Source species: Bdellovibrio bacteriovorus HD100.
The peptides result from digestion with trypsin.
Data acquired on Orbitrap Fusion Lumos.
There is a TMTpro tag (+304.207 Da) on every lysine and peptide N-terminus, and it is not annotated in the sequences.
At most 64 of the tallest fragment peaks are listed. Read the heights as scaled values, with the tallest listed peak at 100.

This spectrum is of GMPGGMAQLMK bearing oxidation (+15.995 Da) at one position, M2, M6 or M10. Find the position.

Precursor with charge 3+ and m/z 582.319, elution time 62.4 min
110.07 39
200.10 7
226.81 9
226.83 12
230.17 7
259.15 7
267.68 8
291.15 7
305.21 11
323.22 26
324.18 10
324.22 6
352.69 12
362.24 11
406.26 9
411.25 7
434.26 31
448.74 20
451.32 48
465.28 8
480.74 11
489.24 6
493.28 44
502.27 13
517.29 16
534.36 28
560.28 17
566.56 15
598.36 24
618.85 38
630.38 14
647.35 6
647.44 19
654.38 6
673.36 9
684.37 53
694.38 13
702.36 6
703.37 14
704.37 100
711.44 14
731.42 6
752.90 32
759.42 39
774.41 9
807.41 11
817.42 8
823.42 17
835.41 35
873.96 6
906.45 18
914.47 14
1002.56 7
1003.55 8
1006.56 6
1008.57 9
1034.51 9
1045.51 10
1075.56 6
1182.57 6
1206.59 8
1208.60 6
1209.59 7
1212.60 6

The modification must be on M10, not on M6, to fit y2 at 598.36, b6 at 835.41 and b7 at 906.45. On the basis of b2 at 493.28, b5 at 704.37 and b6 at 835.41, the site that fits is M10, not M2. The modification is on M10: GMPGGMAQLM(ox)K.

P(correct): 0.99
Annotated peaks:
m/z 451.32: y1
m/z 598.36: y2
m/z 711.44: y3
m/z 362.24: b1
m/z 493.28: b2
m/z 647.35: b4
m/z 704.37: b5
m/z 835.41: b6
m/z 906.45: b7
m/z 1034.51: b8
m/z 534.36: y2-CH4SO
m/z 647.44: y3-CH4SO
m/z 465.28: a2
m/z 807.41: a6
m/z 305.21: whole tag